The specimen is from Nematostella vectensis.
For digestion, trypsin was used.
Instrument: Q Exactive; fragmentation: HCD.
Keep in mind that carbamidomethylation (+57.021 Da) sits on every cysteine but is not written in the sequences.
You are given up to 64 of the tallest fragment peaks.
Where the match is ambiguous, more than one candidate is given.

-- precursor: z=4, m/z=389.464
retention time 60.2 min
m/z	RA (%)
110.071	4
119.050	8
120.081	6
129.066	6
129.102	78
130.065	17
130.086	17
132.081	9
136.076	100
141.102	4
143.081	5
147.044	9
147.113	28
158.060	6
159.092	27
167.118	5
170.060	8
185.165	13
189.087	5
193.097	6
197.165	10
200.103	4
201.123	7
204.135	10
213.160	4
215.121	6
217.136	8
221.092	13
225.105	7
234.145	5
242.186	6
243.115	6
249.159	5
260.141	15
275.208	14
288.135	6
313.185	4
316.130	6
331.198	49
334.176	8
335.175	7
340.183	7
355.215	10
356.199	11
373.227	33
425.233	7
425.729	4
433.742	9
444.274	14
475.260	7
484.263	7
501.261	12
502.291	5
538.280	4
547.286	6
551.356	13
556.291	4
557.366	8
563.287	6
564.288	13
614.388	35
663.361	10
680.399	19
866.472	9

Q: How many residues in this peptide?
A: 13 residues in total.

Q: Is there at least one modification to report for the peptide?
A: No, there is none to report.

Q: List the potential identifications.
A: KMLAGSTWEYLKK - high, 99%

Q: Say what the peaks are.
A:
147.113	y1 +K
275.208	y2 +K
551.356	y4 +YL
680.399	y5 +E
866.472	y6 +W
433.742	y6^2+
484.263	y7^2+ +T
556.291	y9^2+ +GS
260.141	b2 +KM
373.227	b3 +L
129.102	y1-18
130.086	y1-17
663.361	y5-17
425.233	y6-17^2+
475.260	y7-18^2+
547.286	y9-18^2+
243.115	b2-17
355.215	b3-18
356.199	b3-17
129.066	internal AG
189.087	internal ST
242.186	internal LK
288.135	internal TW
316.130	internal WE
136.076	imm Y
159.092	imm W

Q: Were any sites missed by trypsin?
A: 2, on the C-terminal side of K1 and K12.